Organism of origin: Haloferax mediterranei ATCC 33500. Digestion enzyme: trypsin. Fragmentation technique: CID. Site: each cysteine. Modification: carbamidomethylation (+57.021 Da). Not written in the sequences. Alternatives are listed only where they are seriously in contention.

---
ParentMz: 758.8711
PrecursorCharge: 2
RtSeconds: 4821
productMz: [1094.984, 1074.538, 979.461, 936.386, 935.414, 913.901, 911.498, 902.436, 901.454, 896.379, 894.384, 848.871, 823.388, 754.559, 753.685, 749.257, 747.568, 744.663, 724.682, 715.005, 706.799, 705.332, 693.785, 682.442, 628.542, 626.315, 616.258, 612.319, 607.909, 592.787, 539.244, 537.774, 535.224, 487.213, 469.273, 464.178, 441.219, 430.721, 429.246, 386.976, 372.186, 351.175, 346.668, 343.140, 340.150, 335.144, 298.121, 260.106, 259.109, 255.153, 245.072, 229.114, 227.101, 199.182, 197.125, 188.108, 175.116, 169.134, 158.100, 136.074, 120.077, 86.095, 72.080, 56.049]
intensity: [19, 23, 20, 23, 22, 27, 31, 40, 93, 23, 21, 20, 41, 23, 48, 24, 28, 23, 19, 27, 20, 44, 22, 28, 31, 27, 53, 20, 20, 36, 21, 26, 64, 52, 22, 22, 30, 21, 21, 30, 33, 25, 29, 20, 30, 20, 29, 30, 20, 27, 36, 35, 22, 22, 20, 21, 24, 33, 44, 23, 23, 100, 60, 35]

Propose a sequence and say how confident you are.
{"(pyro)-QFLDEPVGIAECR": "90%"}

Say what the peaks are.
72.080 V immonium, 86.095 L/I immonium, 120.077 F immonium, 175.116 y_1, 259.109 b_2, 335.144 y_2, 372.186 b_3, 487.213 b_4, 535.224 y_4, 616.258 b_5, 705.332 y_6, 901.454 y_8

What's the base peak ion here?
m/z 86.095 = L/I immonium; the immonium ion of leucine or isoleucine.